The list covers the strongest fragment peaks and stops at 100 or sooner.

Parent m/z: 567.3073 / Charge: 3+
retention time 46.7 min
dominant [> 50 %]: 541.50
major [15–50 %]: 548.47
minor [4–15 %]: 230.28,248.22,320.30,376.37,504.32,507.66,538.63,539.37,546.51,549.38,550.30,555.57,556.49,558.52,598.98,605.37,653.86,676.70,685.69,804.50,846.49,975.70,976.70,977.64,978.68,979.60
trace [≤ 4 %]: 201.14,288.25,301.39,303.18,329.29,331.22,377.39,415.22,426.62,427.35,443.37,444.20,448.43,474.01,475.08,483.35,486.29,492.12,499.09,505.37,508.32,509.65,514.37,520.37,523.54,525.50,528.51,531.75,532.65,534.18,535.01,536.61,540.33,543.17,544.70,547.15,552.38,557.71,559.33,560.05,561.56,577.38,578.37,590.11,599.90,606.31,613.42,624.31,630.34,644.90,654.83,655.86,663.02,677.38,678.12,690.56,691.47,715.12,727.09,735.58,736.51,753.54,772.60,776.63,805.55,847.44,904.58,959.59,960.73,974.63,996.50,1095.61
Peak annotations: [(230.28, "b(2)+"), (376.37, "y(1)+"), (504.32, "y(2)+"), (505.37, "y(2)+ 13C"), (548.47, "b(10)++"), (605.37, "y(3)+"), (606.31, "y(3)+ 13C"), (624.31, "b(6)+"), (996.50, "b(9)+"), (1095.61, "b(10)+")]
Best match: TQTPPVEENVTQK(tmt) (99%)
Modifications: a TMT 6/10/11-plex tag on K13
Theoretical neutral mass: 1698.8991 Da
Matched intensity: 16%
Bond coverage: 6 of 12
Source protein: tRNA N(3)-cytidine methyltransferase METTL2B (METTL2B, Q6P1Q9)
Residues: 152-164
Residues the ladder does not order: T1-Q2, T3-V6, E7-N9

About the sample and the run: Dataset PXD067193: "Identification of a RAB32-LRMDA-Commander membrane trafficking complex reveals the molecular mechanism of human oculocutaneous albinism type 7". This one is from Homo sapiens. Experimental condition: material: GFP-trap pulldown from cultured cells; treatment: GFP-trap pull-down; method: TMT 10plex, high-pH fractionated, SPS-MS3, Proteome Discoverer result file. Enzymatic digestion was performed using trypsin. Fragmentation mode: CID. Fragment masses are of low resolution, good to about 0.5 m/z.